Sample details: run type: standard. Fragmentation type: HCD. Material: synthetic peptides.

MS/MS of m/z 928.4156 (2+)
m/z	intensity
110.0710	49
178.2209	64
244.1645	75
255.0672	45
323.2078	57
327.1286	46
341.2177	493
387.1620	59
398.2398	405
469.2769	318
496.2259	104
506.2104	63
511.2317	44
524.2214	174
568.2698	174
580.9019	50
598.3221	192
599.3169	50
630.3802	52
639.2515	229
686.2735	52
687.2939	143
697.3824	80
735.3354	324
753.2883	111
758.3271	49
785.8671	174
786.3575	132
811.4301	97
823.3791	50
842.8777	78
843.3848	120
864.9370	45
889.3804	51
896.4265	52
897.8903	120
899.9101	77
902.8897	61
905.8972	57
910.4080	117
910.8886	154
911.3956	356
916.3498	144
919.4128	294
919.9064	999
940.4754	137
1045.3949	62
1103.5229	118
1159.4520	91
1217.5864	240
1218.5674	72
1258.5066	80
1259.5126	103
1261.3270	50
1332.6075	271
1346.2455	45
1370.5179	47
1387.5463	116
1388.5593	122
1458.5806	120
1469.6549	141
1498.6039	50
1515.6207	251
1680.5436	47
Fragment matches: {"y2": 244.1645, "y3": 341.2177, "y4": 398.2398, "y5": 469.2769, "y6": 598.3221, "y7": 697.3824, "y8": 811.4301, "y9": 940.4754, "y10": 1103.5229, "y11": 1217.5864, "y12": 1332.6075, "y13": 1469.6549, "y13^2+": 735.3354, "y14^2+": 785.8671, "y15^2+": 842.8777, "y16^2+": 899.9101, "b4": 387.1620, "b5": 524.2214, "b6": 639.2515, "b7": 753.2883, "b8": 916.3498, "b9": 1045.3949, "b10": 1159.4520, "b11": 1258.5066, "b12": 1387.5463, "b13": 1458.5806, "b14": 1515.6207, "y3-H2O": 323.2078, "b5-H2O": 506.2104, "b12-NH3": 1370.5179, "b14-NH3": 1498.6039, "a5": 496.2259, "precursor-H2O^2+": 919.4128, "precursor-NH3^2+": 919.9064, "imm. H": 110.0710, "y15^2+ isotope": 843.3848, "b11 isotope": 1259.5126, "b12 isotope": 1388.5593}
Top hit: GNNTHDNYENVEAGPPK
Estimated confidence: 99%
PTMs: none
Molecular formula: C77H114N24O30
Mass error: +1.8 ppm
Backbone bonds with an ion: 15 of 16
Observed mass: 1854.817 Da
Stretches of unproven order: P16-K17